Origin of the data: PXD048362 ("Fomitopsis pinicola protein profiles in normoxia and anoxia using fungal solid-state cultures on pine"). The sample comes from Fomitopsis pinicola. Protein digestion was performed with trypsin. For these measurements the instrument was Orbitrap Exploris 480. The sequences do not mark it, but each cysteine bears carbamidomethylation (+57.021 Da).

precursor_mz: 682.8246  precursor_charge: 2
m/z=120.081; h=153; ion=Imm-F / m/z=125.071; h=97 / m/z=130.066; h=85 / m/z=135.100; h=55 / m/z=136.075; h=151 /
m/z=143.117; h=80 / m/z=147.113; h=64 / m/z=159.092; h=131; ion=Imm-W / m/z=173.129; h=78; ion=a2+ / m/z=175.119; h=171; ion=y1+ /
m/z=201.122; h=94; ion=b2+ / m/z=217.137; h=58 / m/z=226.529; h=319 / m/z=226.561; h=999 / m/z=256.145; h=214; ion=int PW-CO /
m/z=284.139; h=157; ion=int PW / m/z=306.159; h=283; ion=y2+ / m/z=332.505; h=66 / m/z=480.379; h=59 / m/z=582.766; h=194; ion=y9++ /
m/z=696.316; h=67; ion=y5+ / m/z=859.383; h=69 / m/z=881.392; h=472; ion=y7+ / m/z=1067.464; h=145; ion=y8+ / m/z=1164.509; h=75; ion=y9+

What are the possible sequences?
LSPWGQFQDMR
Match confidence: very strong, 99%

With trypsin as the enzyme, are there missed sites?
Zero.

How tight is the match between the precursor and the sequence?
Using the theoretical m/z of 682.8244, one obtains an error of +0.3 ppm.